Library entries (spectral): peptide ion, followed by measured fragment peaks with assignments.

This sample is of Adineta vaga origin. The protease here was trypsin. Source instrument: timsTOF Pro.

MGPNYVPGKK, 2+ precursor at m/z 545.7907
283.1808 / 298 | 355.1422 / 127 | 357.1516 / 170 | 357.2462 / 88 | 375.1654 / 221 <internal-PNY> |
377.1834 / 105 <internal-NYV> | 389.1817 / 95 | 393.1113 / 92 | 400.7404 / 90 | 402.6647 / 88 |
404.1947 / 209 | 409.2305 / 172 | 424.7347 / 104 | 429.2826 / 999 <y4> | 430.3129 / 86 |
432.2261 / 146 | 446.7291 / 88 | 451.7206 / 90 | 451.7542 / 249 <y8++> | 456.7169 / 175 |
471.7553 / 164 <y9-NH3++> | 474.2353 / 120 <internal-PNYV> | 477.1080 / 82 | 478.6726 / 95 | 480.2711 / 125 <y9++> |
480.7778 / 127 | 481.7434 / 87 | 488.7630 / 101 | 496.6748 / 95 | 511.2275 / 118 |
517.3053 / 131 | 518.2195 / 95 | 518.2484 / 89 | 521.7971 / 107 | 522.2736 / 111 |
528.3523 / 235 <y5> | 528.6652 / 91 | 528.7382 / 102 | 535.2352 / 110 <a5> | 537.2719 / 211 <prec-NH3++> |
562.2860 / 95 | 563.2316 / 120 <b5> | 573.2813 / 166 | 577.2714 / 84 | 614.2962 / 110 |
616.2982 / 92 | 634.3046 / 87 | 674.3356 / 91 | 691.4105 / 663 <y6> | 733.3777 / 301 |
734.3582 / 115 | 734.3966 / 86 | 776.8804 / 84 | 788.4332 / 121 <y7-NH3> | 804.4388 / 87 |
805.4583 / 696 <y7> | 817.4177 / 88 | 832.4493 / 297 | 833.4363 / 111 | 848.4511 / 96 |
848.4783 / 123 | 896.4307 / 134 | 902.5092 / 170 <y8> | 959.5287 / 359 <y9>
ID confidence: 0.99